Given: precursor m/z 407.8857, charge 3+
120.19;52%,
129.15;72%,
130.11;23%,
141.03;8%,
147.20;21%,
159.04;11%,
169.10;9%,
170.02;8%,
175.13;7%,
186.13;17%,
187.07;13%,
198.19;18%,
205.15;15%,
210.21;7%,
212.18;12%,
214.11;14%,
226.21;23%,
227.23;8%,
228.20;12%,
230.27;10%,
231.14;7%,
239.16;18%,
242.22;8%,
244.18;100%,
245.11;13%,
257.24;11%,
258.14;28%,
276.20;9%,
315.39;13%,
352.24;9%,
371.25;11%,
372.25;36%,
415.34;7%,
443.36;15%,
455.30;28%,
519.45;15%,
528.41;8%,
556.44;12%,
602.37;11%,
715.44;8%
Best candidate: GKAWLFM[Oxidation]GAPK - secure
Mods: oxidation on M7 | Molecular formula: C58H88N14O13S | Calculated mass: 1220.6376 Da | Precursor error: -1.9 ppm | Matched intensity: 58% | Bonds covered: 9 of 10 | Measured neutral mass: 1220.635 Da | Order taken from the database: G1-K2
Explained peaks:
- 147.20: y1
- 244.18: y2
- 315.39: y3
- 372.25: y4
- 186.13: b2
- 257.24: b3
- 443.36: b4
- 556.44: b5
- 352.24: b6^2
- 226.21: y2-18
- 169.10: b2-17
- 239.16: b3-18
- 415.34: a4
- 129.15: y1-18 or b3^2
- 120.19: imm F
- 159.04: imm W

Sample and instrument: Enzyme used for proteolysis: trypsin. How were the spectra acquired? On Orbitrap Fusion, using HCD. Fragment m/z values are accurate only to about 0.5.